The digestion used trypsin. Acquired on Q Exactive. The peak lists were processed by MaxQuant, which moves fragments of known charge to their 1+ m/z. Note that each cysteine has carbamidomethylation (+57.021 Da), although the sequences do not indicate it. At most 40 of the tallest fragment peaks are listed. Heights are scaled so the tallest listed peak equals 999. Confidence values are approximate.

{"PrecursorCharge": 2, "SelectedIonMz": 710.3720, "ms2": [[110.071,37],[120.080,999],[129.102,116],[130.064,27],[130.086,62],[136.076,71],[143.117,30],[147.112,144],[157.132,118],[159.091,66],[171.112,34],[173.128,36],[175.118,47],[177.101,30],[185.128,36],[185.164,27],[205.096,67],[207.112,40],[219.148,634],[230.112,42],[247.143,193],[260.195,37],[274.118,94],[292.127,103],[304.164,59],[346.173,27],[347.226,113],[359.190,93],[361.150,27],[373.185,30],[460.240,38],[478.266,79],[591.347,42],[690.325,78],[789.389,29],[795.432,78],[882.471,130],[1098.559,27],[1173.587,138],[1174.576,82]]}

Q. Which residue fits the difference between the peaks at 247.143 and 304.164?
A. Delta = 57.021; match: glycine (G) (residue mass 57.021).

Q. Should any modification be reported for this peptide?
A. No, none to report.

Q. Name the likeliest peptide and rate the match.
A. VFGSFSGFLMSIK
Probability: 99%

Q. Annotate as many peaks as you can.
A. [(120.080, "immonium F"), (219.148, "a2"), (247.143, "b2"), (147.112, "y1"), (1173.587, "y11"), (882.471, "y8"), (129.102, "y1-H2O"), (347.226, "y3"), (292.127, "internal FGS"), (274.118, "internal FGS-H2O"), (478.266, "y4"), (795.432, "y7"), (205.096, "internal FG"), (130.086, "y1-NH3"), (304.164, "b3"), (591.347, "y5"), (260.195, "y2"), (177.101, "internal FG-CO"), (373.185, "b4-H2O"), (1098.559, "y10-H2O")]

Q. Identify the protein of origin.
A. argininosuccinate lyase (DASC09_036550, A0AAV5QP39, Saccharomycopsis crataegensis), residues 307 to 319.

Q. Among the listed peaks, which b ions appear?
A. b2 and b3.

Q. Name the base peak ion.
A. The signal at m/z 120.080 is annotated immonium F: the immonium ion of phenylalanine.